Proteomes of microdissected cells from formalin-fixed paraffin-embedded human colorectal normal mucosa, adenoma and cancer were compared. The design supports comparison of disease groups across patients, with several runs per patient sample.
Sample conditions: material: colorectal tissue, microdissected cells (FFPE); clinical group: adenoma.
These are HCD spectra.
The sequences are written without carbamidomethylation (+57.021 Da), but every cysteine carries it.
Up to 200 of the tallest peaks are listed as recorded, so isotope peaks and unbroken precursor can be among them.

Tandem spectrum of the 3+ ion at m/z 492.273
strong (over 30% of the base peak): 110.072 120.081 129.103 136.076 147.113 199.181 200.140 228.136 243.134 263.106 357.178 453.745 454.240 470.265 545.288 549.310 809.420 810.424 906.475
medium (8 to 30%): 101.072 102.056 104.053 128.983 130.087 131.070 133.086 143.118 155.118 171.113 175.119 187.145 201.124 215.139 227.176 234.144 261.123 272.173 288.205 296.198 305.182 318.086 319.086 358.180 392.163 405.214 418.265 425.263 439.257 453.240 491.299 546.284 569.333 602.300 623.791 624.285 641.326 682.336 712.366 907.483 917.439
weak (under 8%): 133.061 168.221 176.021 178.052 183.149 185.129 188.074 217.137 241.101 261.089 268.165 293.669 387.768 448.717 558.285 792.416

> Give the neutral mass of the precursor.
1473.797 Da, which is the difference m/z − 1.00728 multiplied by 3.

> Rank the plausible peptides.
NIELVPPYMIASK
Assignment confidence: 99%

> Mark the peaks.
y1 at 147.113; y2 at 234.144; y3 at 305.182; y4 at 418.265; y5 at 549.310; y6 at 712.366; y7 at 809.420; y7++ at 405.214; y8 at 906.475; y8++ at 453.745; b2 at 228.136; b3 at 357.178; b4 at 470.265; b5 at 569.333; y1-H2O at 129.103; y1-NH3 at 130.087; y4-NH3++ at 201.124; b4-NH3 at 453.240; a2 at 200.140; internal IA at 185.129; internal IE-CO at 215.139; internal IE at 243.134; internal PY at 261.123; internal PYM at 392.163; internal ELVP at 439.257; internal PPYMI at 602.300; E immonium at 102.056; M immonium at 104.053; Y immonium at 136.076; b3 iso1 at 358.180; y7 iso1 at 810.424; y8 iso1 at 907.483

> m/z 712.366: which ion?
What appears at m/z 712.366 is y6, namely the last 6 residues (YMIASK), charge 1+.

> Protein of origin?
Actin-like protein 6A (ACTL6A, O96019), residues 214 to 226.

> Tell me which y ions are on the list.
y1, y2, y3, y4, y5, y6, y7 and y8.

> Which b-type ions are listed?
b2, b3, b4 and b5.